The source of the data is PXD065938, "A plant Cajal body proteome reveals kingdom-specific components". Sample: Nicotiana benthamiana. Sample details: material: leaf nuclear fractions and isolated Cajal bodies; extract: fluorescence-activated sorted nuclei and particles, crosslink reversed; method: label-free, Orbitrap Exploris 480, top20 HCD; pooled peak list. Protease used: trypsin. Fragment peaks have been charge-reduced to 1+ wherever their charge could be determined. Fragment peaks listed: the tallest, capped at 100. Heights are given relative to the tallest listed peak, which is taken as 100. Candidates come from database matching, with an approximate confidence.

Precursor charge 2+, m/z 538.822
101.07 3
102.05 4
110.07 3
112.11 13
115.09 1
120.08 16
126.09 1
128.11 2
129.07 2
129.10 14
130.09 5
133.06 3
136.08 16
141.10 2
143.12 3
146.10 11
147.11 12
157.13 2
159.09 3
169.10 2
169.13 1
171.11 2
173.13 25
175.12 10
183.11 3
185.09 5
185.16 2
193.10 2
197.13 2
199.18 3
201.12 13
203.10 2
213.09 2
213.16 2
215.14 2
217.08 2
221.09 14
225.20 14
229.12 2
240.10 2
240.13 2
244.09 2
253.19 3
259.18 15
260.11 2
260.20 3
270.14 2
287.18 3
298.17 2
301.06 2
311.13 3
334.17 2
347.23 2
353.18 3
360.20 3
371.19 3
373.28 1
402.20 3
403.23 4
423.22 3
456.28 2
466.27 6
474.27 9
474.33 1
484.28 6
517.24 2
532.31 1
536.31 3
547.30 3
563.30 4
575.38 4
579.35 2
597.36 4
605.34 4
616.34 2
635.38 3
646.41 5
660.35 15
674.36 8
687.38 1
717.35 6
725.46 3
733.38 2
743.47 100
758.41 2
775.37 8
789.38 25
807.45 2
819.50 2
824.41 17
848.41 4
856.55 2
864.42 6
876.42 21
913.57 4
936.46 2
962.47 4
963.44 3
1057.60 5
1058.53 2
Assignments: y1-H2O = 129.10; y1-NH3 = 130.09; Imm-Y = 136.08; y1 = 147.11; a2 = 193.10; b2 = 221.09; y2 = 260.20; PAT internal = 270.14; b3 = 334.17; PATT internal = 371.19; y3 = 373.28; y4 = 474.33; PATTI internal = 484.28; y5 = 575.38; PATTIL internal = 597.36; y6 = 646.41; y7-H2O = 725.46; y7 = 743.47; y8 = 856.55; y9 = 913.57
Best hit: YGIPATTILK 99%
Modifications: none
Theoretical neutral mass: 1075.6277 Da
Matched intensity: 34%
Bond coverage: 9 of 9
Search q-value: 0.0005
Residues whose order the peaks leave open: none